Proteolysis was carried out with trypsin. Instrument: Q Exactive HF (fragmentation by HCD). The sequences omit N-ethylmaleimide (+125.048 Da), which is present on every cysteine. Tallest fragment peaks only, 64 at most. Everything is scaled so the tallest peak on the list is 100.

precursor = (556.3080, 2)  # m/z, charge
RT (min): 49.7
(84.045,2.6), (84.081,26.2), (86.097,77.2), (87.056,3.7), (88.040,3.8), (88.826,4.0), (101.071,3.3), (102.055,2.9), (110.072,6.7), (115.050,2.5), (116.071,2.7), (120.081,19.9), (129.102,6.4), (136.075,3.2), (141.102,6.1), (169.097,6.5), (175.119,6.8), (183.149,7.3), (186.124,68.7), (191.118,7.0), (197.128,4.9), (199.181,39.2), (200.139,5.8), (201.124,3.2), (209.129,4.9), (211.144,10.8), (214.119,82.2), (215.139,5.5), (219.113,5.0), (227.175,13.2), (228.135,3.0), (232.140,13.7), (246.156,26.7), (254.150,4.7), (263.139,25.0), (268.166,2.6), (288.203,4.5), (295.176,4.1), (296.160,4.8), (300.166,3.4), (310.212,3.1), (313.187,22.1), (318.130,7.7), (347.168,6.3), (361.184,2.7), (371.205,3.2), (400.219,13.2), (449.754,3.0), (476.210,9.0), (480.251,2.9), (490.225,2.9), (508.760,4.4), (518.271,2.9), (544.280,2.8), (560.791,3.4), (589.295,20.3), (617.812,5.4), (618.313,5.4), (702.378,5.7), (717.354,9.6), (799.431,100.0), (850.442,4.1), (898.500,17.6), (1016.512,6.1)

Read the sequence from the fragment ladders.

The precursor ion at m/z 556.3080 carries charge 2+, so its neutral mass is 1110.601 Da.

y series from the C-terminal end, starting value H2O + H+ (19.018):
y1 175.119: +156.101 = R
y2 246.156: +71.037 = A
y3 361.184: +115.028 = D
y4 490.225: +129.041 = E
y5 589.295: +99.070 = V
y6 702.378: +113.083 = L/I
y7 799.431: +97.053 = P
y8 898.500: +99.069 = V
Step from the final y ion to the whole peptide (MH+): 213.11 = a mass that would fit G + R, or N + V

b-ion ladder, read starting at the N-terminus, from a single proton (1.007):
b2 214.119: +213.112 = a mass that would fit G + R, or N + V
b3 313.187: +99.068 = V

The steps fix {213.112}VPLVEDAR, where a mass stands for residues that they leave open. Any L could be I.

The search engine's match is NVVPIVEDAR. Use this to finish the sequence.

NV weighs 213.111, for the gap of 213.112.
Its calculated mass is 1110.603 Da, and the precursor gives 1110.601.

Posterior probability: 0.99
Ion assignments: 799.431 = y7 | 214.119 = b2 | 86.097 = Imm-L/I | 186.124 = a2 | 246.156 = y2 | 313.187 = b3 | 589.295 = y5 | 898.500 = y8 | 400.219 = y7^2 | 211.144 = internal PI | 183.149 = internal PI-CO | 175.119 = y1 | 702.378 = y6 | 197.128 = internal VP | 296.160 = b3-NH3 | 295.176 = b3-H2O | 88.040 = Imm-D | 87.056 = a1 | 310.212 = internal VPI | 449.754 = y8^2 | 102.055 = Imm-E | 490.225 = y4 | 361.184 = y3 | 84.045 = Imm-E-H2O